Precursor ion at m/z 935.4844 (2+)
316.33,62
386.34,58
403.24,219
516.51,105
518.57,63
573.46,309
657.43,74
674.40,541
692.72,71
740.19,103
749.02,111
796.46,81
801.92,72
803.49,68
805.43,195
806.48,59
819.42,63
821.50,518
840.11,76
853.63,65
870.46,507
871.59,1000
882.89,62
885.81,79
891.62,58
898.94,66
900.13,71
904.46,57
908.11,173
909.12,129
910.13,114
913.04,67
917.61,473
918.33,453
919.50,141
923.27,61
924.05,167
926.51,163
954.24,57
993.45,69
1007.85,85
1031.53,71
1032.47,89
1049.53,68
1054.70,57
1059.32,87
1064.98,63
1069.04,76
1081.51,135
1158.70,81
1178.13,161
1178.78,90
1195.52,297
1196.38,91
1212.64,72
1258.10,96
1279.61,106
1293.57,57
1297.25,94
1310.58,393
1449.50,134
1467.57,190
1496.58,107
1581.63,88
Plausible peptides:
* FLLSVDNFLM(+15.99)TGINNR: 0.99
PTMs: oxidation on M10
Formula: C83H132N22O25S
Precursor mass error: +4.7 ppm
Bonds covered: 11 of 15
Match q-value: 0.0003
Measured neutral mass: 1868.954 Da
Annotated peaks: 403.24 (y3), 516.51 (y4), 573.46 (y5), 674.40 (y6), 749.02 (y13++), 796.46 (y14-H2O++), 803.49 (y7-H2O), 805.43 (y14++), 821.50 (y7), 918.33 (b8-H2O), 926.51 (parent-H2O++), 1031.53 (b9-H2O), 1032.47 (b9-NH3), 1049.53 (b9), 1081.51 (y9), 1195.52 (y10), 1196.38 (y10 isotope), 1279.61 (b11-H2O), 1293.57 (y11-NH3), 1310.58 (y11), 1467.57 (b13), 1496.58 (y13), 1581.63 (b14)

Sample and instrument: Organisms in this study: Bathymodiolus thermophilus and Bathymodiolus azoricus. Sample conditions: material: gill tissue. enzyme=trypsin. Fragments were measured at unit resolution, so match them within 0.5 m/z.